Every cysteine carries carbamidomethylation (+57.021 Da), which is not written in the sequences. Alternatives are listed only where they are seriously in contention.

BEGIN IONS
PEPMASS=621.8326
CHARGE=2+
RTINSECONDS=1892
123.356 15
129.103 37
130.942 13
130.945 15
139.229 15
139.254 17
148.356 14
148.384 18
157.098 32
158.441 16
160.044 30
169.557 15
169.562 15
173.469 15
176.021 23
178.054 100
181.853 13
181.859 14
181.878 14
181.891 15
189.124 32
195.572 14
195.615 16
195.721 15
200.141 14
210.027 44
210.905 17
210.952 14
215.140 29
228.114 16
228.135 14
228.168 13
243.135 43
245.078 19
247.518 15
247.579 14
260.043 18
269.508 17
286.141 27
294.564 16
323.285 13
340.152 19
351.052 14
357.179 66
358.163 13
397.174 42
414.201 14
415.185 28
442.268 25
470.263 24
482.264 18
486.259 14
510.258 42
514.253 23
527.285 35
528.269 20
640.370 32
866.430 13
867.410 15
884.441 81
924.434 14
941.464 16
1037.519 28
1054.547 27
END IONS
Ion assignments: 189.124 [y2+] | 243.135 [b2+] | 357.179 [b3+] | 470.263 [b4+] | 527.285 [b5+] | 640.370 [b6+] | 884.441 [b8+] | 1054.547 [b10+] | 228.135 [y3-H2O+] | 340.152 [b3-NH3+] | 510.258 [b5-NH3+] | 866.430 [b8-H2O+] | 867.410 [b8-NH3+] | 1037.519 [b10-NH3+] | 215.140 [a2+] | 442.268 [a4+] | 286.141 [int DLG] | 358.163 [int IED] | 414.201 [int ENIG] | 415.185 [int GIED]
Suggested sequence: LENIGIEDLGVA (firm)
Theoretical neutral mass: 1241.6503 Da
Bond coverage: 7 of 11
Observed mass: 1241.651 Da
Termini: one end was not made by the enzyme

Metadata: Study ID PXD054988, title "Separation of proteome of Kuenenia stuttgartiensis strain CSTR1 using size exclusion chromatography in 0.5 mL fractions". The specimen is from Candidatus Kuenenia stuttgartensis. Sample conditions: run type: fraction series; strain: CSTR1; material: cell extract; extract: size exclusion fraction F17 (0.5 mL); fraction: F17. enzyme=trypsin. Spectra from Orbitrap Fusion, fragmentation method HCD.